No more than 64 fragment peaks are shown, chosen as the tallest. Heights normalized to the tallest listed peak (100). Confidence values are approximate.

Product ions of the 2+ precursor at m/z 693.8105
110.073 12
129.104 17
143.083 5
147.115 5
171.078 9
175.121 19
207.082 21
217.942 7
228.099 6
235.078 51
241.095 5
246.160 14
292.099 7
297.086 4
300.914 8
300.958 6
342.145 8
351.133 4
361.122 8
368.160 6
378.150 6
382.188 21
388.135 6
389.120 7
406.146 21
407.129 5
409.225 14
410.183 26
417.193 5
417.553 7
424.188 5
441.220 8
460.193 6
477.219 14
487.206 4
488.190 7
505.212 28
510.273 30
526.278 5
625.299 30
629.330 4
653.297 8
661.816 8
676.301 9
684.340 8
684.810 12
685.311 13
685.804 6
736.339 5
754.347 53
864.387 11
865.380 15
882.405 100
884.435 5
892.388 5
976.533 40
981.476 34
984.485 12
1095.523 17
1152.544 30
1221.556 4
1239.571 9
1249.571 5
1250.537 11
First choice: M[Oxidation]SGNVQEDTYAR, probability 99%
Molecular formula: C55H87N17O23S | Monoisotopic mass: 1385.5881 Da | Precursor error: +13.2 ppm | Share of listed intensity explained: 67% | Cleavages seen: 11 of 11 | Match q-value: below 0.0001 | Precursor neutral mass: 1385.606 Da
Marked peaks: 171.078 is b2-CH4SO, 175.121 is y1, 207.082 is a2, 228.099 is b3-CH4SO, 235.078 is b2, 246.160 is y2, 292.099 is b3, 342.145 is b4-CH4SO, 378.150 is a4, 388.135 is b4-H2O, 389.120 is b4-NH3, 406.146 is b4, 409.225 is y3, 477.219 is a5, 487.206 is b5-H2O, 488.190 is b5-NH3, 505.212 is b5, 510.273 is y4, 625.299 is y5, 684.810 is precursor-H2O++, 685.311 is precursor-H2O++ M+1, 736.339 is y6-H2O, 754.347 is y6, 864.387 is y7-H2O, 865.380 is y7-NH3, 882.405 is y7, 981.476 is y8, 1095.523 is y9, 1152.544 is y10, 1221.556 is y11-H2O, 1239.571 is y11

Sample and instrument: Conditions of this sample: material: bacterial cells; medium: meat simulation medium; time: exponential growth phase. Proteins were digested with trypsin. Acquisition details: instrument Q Exactive HF-X, fragmentation HCD.